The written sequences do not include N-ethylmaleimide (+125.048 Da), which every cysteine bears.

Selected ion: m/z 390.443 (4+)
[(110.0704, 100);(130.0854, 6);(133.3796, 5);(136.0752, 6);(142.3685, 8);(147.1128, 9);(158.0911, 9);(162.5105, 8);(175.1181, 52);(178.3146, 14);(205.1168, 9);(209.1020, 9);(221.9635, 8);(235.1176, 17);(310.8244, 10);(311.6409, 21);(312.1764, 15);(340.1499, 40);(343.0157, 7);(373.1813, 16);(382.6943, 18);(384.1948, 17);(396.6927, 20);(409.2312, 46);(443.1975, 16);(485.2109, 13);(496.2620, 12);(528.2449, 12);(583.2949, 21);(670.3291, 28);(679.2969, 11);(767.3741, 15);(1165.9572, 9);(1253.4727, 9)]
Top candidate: HPSYHGLPSSSPHR - almost certain, 99%
Chemical formula: C68H99N23O20
Theoretical neutral mass: 1557.7437 Da
Backbone bonds with an ion: 11 of 13
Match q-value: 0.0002
Precursor neutral mass: 1557.743 Da
Residues the ladder does not order: H1-P2, S3-Y4
Peak identities: {"Imm-H": 110.07, "Imm-Y": 136.08, "y1-NH3": 158.09, "y1": 175.12, "y3 2+": 205.12, "b2": 235.12, "b5 2+": 311.64, "y2": 312.18, "b6 2+": 340.15, "y7 2+": 384.19, "b7 2+": 396.69, "y3": 409.23, "b4": 485.21, "y4": 496.26, "y5": 583.29, "y6": 670.33, "b6": 679.30, "y7": 767.37}

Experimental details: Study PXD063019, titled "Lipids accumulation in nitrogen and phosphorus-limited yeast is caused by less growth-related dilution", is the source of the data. Species listed for the study: Yarrowia lipolytica and Rhodotorula toruloides. Conditions of this sample: strain: IFO0880; material: cells; method: label-free data-dependent acquisition, Orbitrap Fusion Lumos. Proteolysis: trypsin. Fragmentation used: HCD.